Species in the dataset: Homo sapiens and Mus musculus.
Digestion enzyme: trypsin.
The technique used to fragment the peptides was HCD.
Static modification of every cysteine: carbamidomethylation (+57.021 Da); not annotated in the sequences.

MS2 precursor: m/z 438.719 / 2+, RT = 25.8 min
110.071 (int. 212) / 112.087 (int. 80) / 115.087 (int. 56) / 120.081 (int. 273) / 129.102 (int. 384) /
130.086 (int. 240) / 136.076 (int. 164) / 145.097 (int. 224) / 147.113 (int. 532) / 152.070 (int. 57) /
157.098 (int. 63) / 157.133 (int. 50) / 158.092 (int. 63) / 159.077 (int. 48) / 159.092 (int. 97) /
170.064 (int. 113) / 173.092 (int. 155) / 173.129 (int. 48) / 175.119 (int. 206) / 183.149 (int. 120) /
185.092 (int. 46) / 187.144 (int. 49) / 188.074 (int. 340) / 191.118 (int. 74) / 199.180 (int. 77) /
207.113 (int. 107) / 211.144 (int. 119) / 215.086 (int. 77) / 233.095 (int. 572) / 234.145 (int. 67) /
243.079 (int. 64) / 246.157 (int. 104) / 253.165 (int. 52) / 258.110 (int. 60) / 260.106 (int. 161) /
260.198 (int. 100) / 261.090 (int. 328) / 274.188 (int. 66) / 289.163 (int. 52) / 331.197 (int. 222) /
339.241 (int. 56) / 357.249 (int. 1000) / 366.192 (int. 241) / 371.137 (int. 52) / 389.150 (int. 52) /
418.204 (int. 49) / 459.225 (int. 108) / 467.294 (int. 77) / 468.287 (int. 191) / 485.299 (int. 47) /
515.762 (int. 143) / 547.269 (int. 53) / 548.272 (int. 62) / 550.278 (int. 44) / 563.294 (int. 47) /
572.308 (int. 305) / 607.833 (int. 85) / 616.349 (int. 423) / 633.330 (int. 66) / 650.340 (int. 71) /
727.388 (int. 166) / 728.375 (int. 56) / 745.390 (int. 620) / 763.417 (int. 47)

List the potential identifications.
{"MEMQPLK": 0.99}

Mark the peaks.
357.249 [y3] | 745.390 [y6] | 233.095 [a2] | 147.113 [y1] | 616.349 [y5] | 129.102 [y1-H2O] | 261.090 [b2] | 130.086 [y1-NH3] | 260.106 [internal MQ] | 183.149 [internal PL-CO] | 211.144 [internal PL] | 260.198 [y2] | 467.294 [y4-H2O] | 243.079 [b2-H2O] | 339.241 [y3-H2O] | 389.150 [internal EMQ] | 371.137 [internal EMQ-H2O]

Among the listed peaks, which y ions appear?
y1, y2, y3, y5 and y6.

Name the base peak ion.
The peak at m/z 357.249 is y3: the last 3 residues (PLK), charge 1+.